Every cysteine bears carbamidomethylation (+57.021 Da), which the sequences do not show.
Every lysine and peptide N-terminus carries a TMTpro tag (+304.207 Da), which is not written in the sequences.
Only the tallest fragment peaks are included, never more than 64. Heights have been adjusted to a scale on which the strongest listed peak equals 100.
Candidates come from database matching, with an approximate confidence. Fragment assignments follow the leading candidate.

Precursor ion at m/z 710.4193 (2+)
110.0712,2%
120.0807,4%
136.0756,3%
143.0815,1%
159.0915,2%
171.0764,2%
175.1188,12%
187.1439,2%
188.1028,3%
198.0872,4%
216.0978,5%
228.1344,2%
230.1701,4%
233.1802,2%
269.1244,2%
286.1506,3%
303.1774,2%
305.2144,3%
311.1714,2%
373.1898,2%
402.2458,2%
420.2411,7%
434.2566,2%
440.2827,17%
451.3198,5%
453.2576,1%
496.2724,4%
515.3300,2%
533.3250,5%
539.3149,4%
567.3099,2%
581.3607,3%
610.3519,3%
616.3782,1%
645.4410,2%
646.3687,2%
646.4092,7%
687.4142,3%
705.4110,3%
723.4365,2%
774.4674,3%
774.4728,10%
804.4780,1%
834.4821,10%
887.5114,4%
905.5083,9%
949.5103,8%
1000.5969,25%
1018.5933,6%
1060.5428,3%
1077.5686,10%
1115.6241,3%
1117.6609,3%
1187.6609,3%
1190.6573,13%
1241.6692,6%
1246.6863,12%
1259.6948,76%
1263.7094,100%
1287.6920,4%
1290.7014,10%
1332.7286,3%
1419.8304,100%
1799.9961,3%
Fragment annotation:
175.12	y1
303.18	y2
402.25	y3
515.33	y4
646.37	y5
887.51	y7
1000.60	y8
420.24	b1
533.33	b2
646.41	b3
774.47	b4
905.51	b5
1018.59	b6
1117.66	b7
286.15	y2-NH3
1419.83	precursor
305.21	tag ion
Peptide matches:
- DLIQMLVQR (0.99)
PTMs: only the fixed ones; Theoretical neutral mass: 1418.8240 Da; Error: +0.0 ppm; Intensity explained: 35%; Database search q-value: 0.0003; Organism: Rattus norvegicus; Precursor neutral mass: 1418.824 Da
Likely co-fragmented peptide: NTIYAALQDFAQVTLR, 3+, precursor 710.06. Ions: y5 616.38, y6 687.41, y7 834.48, y8 949.51, y9 1077.57, y10 1190.66, y12 1332.73

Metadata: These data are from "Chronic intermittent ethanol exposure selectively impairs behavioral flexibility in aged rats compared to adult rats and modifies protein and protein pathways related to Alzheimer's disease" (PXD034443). Origin (species): Rattus norvegicus. Sample conditions: material: hippocampus; time: young adult (8 weeks old at start); tmt mix: ethanol gavage and water gavage rats; fraction: 18. Protease: trypsin. The mass spectrometer was Q Exactive HF.